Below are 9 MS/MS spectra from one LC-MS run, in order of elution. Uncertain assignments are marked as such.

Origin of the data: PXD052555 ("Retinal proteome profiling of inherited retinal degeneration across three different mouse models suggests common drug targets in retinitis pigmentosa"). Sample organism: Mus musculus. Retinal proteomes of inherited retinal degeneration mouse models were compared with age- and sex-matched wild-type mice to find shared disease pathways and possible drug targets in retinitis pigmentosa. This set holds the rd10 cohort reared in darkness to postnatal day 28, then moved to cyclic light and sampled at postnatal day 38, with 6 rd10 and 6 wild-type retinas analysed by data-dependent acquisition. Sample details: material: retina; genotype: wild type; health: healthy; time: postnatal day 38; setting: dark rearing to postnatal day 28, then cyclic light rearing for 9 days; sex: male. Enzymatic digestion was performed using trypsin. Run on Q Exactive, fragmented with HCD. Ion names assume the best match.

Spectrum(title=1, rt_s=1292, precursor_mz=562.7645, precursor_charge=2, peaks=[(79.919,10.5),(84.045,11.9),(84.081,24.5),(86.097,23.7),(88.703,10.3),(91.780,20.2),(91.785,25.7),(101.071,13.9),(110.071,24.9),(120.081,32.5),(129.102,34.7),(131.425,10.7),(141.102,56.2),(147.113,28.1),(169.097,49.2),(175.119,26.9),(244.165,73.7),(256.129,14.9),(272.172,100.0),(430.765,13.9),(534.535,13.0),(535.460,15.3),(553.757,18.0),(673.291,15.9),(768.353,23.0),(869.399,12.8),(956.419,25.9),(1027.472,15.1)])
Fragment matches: {"y1 +K": 147.113, "y8": 768.353, "y9 +T": 869.399, "y11 +AS": 1027.472, "b2 +PA": 169.097, "b3 +S": 256.129, "y1-H2O": 129.102, "a2": 141.102, "p-H2O^2": 553.757, "K-NH3 immonium": 84.081, "F immonium": 120.081}
Putative IDs: {"PASTSGTGFGDK": "90%"}

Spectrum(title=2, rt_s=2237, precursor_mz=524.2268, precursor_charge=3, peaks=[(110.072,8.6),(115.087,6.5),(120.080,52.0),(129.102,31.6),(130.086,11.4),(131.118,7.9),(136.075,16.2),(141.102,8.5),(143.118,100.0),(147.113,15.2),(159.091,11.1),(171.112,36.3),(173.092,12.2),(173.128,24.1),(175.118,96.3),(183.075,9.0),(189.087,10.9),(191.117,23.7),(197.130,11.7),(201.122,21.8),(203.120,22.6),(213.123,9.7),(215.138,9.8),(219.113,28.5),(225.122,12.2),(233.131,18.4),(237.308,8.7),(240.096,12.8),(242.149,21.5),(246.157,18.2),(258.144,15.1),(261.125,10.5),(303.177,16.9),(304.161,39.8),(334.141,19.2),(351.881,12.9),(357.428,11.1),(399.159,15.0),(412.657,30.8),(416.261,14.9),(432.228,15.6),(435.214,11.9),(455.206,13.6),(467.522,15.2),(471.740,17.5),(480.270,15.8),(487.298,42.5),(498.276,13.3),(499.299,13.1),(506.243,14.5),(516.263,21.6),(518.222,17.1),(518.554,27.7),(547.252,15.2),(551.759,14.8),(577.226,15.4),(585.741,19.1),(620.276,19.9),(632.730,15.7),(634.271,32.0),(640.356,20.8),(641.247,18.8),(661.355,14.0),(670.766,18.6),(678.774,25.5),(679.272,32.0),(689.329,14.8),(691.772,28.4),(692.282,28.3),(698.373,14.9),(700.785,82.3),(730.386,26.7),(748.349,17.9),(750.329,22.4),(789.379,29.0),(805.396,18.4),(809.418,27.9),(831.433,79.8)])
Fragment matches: {"y1 +R": 175.118, "y2 +E": 304.161, "y4 +NE": 547.252, "y5 +S": 634.271, "y10^2": 585.741, "y12^2 +TE": 700.785, "y12^3": 467.522, "y13^2 +V": 750.329, "b2 +AV": 171.112, "y10-NH3^2": 577.226, "y11-H2O^2": 641.247, "y12-H2O^2": 691.772, "y12-NH3^2": 692.282, "a2": 143.118, "p-H2O^3": 518.222, "p-NH3^3": 518.554}
Putative IDs: {"AVTEQGAELSNEER + a calcium ion in place of two protons (+37.947 Da) (site open)": "90%"}

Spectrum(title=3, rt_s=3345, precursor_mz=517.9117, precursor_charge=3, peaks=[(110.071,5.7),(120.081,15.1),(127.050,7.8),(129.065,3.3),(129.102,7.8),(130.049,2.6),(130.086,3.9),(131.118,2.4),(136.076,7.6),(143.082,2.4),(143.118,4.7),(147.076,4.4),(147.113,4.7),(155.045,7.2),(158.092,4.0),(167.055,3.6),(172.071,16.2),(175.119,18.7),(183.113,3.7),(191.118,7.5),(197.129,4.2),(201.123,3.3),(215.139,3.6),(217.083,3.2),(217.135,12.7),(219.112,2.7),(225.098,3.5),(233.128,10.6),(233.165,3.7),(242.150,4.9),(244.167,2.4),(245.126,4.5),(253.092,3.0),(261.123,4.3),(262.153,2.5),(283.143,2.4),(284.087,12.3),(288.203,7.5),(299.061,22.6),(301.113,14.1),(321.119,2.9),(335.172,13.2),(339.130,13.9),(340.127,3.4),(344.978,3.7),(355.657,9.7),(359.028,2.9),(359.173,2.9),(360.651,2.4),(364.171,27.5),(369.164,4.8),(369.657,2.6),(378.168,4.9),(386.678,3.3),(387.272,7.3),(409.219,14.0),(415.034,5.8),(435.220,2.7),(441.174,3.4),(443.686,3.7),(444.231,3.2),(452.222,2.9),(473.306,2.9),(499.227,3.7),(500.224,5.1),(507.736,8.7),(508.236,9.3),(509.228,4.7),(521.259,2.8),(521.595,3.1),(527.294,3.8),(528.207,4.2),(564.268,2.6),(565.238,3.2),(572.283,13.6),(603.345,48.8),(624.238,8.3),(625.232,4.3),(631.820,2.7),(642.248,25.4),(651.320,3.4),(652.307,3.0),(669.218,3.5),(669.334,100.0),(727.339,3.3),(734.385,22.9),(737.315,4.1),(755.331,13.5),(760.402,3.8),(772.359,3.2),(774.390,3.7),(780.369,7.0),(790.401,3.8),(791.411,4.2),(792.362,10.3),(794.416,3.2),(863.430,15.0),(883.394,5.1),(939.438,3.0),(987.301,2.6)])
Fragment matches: {"y1 +R": 175.119, "y2 +S": 262.153, "y3 +F": 409.219, "y4 +Y": 572.283, "y5 +P": 669.334, "y5^2": 335.172, "b4": 441.174, "b5 +S": 528.207, "b6 +N": 642.248, "b7 +L": 755.331, "b7^2": 378.168, "b8 +Q": 883.394, "y1-NH3": 158.092, "y2-NH3": 245.126, "y5-H2O": 651.320, "y5-NH3": 652.307, "y6-NH3": 780.369, "b6-H2O": 624.238, "b6-NH3": 625.232, "b7-H2O": 737.315, "b7-H2O^2": 369.164, "b7-NH3^2": 369.657, "a7": 727.339, "internal DHS": 340.127, "internal HSNL": 452.222, "H immonium": 110.071, "F immonium": 120.081, "Y immonium": 136.076}
Putative IDs: {"STDHSNLQPYFSR": "99%"}

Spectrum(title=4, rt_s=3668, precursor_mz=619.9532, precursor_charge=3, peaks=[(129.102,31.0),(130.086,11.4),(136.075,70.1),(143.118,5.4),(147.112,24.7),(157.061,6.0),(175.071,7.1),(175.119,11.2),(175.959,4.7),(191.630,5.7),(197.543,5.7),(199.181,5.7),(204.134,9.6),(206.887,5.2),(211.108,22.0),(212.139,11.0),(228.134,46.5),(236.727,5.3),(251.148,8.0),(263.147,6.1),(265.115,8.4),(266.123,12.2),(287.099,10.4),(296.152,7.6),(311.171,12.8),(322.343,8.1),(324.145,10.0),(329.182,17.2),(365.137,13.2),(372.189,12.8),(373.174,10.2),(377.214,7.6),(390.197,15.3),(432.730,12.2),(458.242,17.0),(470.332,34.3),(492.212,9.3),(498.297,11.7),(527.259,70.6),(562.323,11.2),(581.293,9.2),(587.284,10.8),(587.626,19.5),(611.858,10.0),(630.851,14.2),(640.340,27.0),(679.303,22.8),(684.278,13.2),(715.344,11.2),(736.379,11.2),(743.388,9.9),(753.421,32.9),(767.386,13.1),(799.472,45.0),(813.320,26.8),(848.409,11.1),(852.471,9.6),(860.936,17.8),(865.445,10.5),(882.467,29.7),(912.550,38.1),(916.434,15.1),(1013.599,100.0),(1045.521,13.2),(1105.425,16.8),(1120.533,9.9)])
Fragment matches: {"y1 +K": 147.112, "y3 +QD": 390.197, "y4 +H": 527.259, "y5 +I": 640.340, "y6 +L": 753.421, "y6^2": 377.214, "y7 +E": 882.467, "y8 +Y": 1045.521, "b5": 684.278, "b6 +E": 813.320, "b8 +YE": 1105.425, "y1-H2O": 129.102, "y1-NH3": 130.086, "y3-H2O": 372.189, "y3-NH3": 373.174, "y7-NH3": 865.445, "y7-H2O^2": 432.730, "b2-CH4SO": 212.139, "b4-H3PO4": 458.242, "b6-H3PO4": 715.344, "b9-H3PO4": 1120.533, "Y immonium": 136.075}
Putative IDs: {"KM(ox)S(ph)IQEYELIHQDK": "98%"}

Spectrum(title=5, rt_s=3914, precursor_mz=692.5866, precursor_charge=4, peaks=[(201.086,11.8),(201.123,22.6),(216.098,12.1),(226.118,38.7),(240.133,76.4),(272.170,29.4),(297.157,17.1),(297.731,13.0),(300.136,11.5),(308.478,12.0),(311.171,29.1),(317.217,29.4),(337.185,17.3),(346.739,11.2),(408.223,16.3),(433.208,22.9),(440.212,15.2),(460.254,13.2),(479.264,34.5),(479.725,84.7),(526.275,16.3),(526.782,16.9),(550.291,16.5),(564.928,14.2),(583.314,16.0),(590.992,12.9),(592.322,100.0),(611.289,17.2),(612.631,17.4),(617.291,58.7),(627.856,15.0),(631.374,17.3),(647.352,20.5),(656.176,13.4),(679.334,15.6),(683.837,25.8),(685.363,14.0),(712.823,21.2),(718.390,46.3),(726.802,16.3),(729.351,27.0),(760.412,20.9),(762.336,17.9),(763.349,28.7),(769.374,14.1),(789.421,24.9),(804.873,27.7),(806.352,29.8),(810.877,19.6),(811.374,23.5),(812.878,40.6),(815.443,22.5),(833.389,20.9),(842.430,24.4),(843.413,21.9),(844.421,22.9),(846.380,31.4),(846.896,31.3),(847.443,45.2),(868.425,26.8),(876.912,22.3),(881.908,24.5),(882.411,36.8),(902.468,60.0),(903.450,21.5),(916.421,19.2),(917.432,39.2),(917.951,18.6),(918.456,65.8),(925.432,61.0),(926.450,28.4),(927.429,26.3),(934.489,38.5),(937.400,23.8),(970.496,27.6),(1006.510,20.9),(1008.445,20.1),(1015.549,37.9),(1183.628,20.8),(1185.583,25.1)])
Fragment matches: {"y3 +AVK": 317.217, "y6 +QSV": 631.374, "y7 +E": 760.412, "y8 +S": 847.443, "y9 +S": 934.489, "y17^2": 812.878, "y18^2 +Q": 876.912, "y19^2 +P": 925.432, "b3 +APA": 240.133, "b4 +P": 337.185, "b5 +A": 408.223, "b6 +A": 479.264, "b8 +PA": 647.352, "b9 +A": 718.390, "b10 +A": 789.421, "b11 +E": 918.456, "y15-NH3^2": 685.363, "y19-H2O^2": 916.421, "internal PQA": 297.157, "internal APAA": 311.171, "internal PAAAE": 440.212}
Putative IDs: {"APAPAAPAAAEPQAEAPAAAASSEQSVAVK, carrying a calcium ion in place of two protons (+37.947 Da) at an undetermined site": "90%"}

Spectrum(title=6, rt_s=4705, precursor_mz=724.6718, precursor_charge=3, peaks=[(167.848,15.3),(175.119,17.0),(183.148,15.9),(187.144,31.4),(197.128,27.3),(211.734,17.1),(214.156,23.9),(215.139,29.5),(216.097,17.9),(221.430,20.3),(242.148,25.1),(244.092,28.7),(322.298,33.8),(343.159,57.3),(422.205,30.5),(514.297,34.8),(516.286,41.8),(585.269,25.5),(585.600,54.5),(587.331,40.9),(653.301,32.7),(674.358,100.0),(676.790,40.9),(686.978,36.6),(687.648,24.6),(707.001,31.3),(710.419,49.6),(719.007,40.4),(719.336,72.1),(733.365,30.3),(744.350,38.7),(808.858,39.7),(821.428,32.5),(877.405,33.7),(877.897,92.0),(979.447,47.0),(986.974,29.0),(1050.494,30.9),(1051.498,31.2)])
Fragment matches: {"y1 +R": 175.119, "y5": 516.286, "y6 +A": 587.331, "y7 +S": 674.358, "y8 +F": 821.428, "y10 +ND": 1050.494, "y14^2": 733.365, "y15^2 +E(na)": 808.858, "y16^2 +H": 877.405, "y18^2 +GF": 979.447, "y18^3": 653.301, "y19^3 +T": 686.978, "b2 +LT": 215.139, "b2-H2O": 197.128, "a2": 187.144, "p-NH3^3": 719.007, "internal SAG": 216.097, "internal IND": 343.159, "p-NH3^3 isotope": 719.336, "y10 isotope": 1051.498}
Putative IDs: {"LTGFHETSNINDFSAGVANR, carrying a sodium ion in place of a proton (+21.982 Da) at an undetermined site": "90%"}

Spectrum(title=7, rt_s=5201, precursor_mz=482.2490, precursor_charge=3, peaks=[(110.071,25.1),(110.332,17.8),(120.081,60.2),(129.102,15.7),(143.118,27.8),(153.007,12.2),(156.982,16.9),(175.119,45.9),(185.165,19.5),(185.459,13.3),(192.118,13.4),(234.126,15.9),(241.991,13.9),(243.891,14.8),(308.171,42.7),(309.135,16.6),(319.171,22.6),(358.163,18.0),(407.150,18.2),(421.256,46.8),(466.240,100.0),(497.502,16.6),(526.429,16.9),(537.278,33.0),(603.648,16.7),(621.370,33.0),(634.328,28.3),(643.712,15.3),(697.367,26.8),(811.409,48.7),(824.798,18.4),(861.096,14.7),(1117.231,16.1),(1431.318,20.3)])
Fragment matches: {"y1 +R": 175.119, "y3 +SG": 319.171, "y4 +F": 466.240, "y5 +A": 537.278, "y6 +P": 634.328, "b2 +(cam)-LH": 308.171, "b3 +L": 421.256, "b5 +FE": 697.367, "b6 +N": 811.409, "a1": 143.118, "H immonium": 110.071, "F immonium": 120.081}
Putative IDs: {"(cam)-LHLFENPAFSGR": "55%", "LH(cam)LFENPAFSGR": "20%", "anything else": "25%"}
Positional isomers that this scan does not fully resolve.

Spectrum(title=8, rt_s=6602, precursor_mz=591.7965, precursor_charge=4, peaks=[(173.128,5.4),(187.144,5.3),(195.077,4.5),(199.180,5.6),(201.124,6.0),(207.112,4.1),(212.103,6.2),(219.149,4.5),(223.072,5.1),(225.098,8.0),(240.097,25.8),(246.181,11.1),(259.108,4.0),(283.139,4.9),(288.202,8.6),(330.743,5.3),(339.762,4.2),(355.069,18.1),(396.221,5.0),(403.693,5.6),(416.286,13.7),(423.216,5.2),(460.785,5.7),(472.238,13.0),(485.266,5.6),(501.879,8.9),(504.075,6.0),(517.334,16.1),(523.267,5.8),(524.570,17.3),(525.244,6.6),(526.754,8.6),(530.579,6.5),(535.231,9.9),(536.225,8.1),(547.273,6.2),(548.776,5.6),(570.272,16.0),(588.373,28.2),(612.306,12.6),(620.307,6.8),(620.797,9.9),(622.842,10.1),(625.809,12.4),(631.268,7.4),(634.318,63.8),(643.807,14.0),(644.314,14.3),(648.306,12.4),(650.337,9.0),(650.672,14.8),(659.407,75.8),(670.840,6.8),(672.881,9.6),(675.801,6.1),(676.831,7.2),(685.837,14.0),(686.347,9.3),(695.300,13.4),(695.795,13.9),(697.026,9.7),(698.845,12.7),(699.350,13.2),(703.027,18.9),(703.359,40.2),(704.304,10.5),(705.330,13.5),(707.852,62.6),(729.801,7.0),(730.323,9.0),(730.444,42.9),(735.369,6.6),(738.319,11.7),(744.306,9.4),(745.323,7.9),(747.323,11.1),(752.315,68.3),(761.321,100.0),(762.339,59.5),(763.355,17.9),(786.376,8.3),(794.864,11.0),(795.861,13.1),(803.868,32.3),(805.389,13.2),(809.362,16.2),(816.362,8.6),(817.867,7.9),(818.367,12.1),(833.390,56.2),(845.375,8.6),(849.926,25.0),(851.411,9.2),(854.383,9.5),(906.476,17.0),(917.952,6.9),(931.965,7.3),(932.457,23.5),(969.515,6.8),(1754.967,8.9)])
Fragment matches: none made
Putative IDs: not identified

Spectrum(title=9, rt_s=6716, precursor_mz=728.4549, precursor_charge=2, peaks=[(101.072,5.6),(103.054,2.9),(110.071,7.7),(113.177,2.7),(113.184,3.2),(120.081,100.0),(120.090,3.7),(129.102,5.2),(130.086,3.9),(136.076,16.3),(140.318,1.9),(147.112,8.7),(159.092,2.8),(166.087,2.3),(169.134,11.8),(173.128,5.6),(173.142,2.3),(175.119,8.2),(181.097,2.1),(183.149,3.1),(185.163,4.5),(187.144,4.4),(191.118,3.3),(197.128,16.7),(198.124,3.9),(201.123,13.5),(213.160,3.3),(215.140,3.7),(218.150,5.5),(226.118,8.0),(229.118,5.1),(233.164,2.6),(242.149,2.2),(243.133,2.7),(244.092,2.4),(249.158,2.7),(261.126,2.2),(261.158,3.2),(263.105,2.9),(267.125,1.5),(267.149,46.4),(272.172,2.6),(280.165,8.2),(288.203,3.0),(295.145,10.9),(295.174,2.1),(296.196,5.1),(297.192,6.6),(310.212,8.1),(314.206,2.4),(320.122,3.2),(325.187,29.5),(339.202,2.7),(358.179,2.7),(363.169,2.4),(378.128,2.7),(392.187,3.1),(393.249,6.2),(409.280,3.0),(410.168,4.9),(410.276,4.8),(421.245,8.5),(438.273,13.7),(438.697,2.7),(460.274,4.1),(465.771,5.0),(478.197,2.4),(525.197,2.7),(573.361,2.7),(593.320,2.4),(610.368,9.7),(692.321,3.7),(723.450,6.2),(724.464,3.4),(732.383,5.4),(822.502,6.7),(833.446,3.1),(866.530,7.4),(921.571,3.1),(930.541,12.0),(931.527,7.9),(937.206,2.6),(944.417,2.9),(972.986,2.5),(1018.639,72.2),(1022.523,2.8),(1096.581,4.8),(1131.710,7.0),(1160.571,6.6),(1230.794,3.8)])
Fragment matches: {"y1 +R": 175.119, "y2 +P": 272.172, "y5 +PLQ": 610.368, "y6 +L": 723.450, "y9 +PVV": 1018.639, "y11 +VL": 1230.794, "b2 +(cam)-AP": 226.118, "b3 +V": 325.187, "b4 +L": 438.273, "a1": 101.072, "a2": 198.124, "a3": 297.192, "a4": 410.276, "internal PVV": 296.196, "internal PVL": 310.212, "internal PLQ": 339.202, "internal VLPV": 409.280}
Putative IDs: {"(cam)-APVLPVVLPLQPR": "70%", "anything else": "30%"}